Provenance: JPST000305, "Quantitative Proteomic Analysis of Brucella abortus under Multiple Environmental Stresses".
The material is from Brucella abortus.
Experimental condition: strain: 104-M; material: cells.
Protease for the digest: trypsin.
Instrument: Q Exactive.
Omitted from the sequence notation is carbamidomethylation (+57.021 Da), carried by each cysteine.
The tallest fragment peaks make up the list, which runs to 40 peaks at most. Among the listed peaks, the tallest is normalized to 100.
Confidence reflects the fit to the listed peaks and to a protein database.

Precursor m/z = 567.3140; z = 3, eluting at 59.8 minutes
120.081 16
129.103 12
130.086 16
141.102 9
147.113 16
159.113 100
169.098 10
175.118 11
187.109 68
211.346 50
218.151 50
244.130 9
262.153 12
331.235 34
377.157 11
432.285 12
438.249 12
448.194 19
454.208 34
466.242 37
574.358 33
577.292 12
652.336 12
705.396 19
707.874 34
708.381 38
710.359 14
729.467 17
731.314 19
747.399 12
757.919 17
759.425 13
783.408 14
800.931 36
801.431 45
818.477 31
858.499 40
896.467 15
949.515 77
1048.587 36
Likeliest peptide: VSVGATHVMLMAATLAK - secure, 99%
PTMs: none
Elemental formula: C74H130N20O21S2
Precursor error: +2.4 ppm
Source protein: UDP-N-acetylglucosamine 1-carboxyvinyltransferase (murA, Q57F97)
Position in protein: 172-188
Protein's organism: Brucella abortus
Neutral mass: 1698.920 Da
Fragment assignments: 129.10 (y1-H2O+), 130.09 (y1-NH3+), 147.11 (y1+), 159.11 (a2+), 169.10 (b2-H2O+), 187.11 (b2+), 218.15 (y2+), 244.13 (SVG internal), 331.24 (y3+), 432.29 (y4+), 574.36 (y6+), 652.34 (b7+), 705.40 (y7+), 707.87 (y14++), 708.38 (y14++ isotope), 800.93 (y16++), 801.43 (y16++ isotope), 818.48 (y8+), 949.52 (y9+), 1048.59 (y10+)